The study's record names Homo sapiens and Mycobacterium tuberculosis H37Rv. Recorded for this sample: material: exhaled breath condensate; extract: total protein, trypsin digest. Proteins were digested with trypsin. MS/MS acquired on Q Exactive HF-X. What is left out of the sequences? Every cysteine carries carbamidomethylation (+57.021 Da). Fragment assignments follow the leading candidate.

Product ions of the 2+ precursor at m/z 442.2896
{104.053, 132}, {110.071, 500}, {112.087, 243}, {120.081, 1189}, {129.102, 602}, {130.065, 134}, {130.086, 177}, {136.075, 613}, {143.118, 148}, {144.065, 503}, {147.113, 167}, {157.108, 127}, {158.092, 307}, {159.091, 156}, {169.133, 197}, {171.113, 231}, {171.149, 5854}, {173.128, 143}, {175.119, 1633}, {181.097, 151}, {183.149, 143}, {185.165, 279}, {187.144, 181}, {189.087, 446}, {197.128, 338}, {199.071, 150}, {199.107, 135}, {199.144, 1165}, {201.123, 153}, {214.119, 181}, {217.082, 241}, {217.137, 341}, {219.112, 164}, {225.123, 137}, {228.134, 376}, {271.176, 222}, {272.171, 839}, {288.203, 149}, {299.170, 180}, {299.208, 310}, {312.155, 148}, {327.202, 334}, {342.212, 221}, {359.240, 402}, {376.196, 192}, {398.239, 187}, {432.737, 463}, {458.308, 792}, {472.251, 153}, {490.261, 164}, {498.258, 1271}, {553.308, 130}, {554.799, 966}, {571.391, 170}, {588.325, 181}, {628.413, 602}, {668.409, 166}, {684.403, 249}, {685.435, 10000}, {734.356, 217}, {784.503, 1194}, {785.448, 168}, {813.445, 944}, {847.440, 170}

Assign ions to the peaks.
175.119 is y1 +R, 288.203 is y2 +L, 359.240 is y3 +A, 458.308 is y4 +V, 571.391 is y5 +L, 628.413 is y6 +G, 685.435 is y7 +G, 784.503 is y8 +V, 199.144 is b2 +VV, 157.108 is y1-H2O, 158.092 is y1-NH3, 271.176 is y2-NH3, 342.212 is y3-NH3, 668.409 is y7-NH3, 171.149 is a2, 143.118 is int. GL-CO, 171.113 is int. GL, 214.119 is int. VGG, 228.134 is int. GGL, 327.202 is int. VGGL, 112.087 is imm(R-NH3)

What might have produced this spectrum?
VVGGLVALR (very high, 99%)

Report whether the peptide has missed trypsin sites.
The peptide contains none.

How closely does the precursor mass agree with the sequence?
The deviation from the calculated m/z of 442.2898 is -0.5 ppm.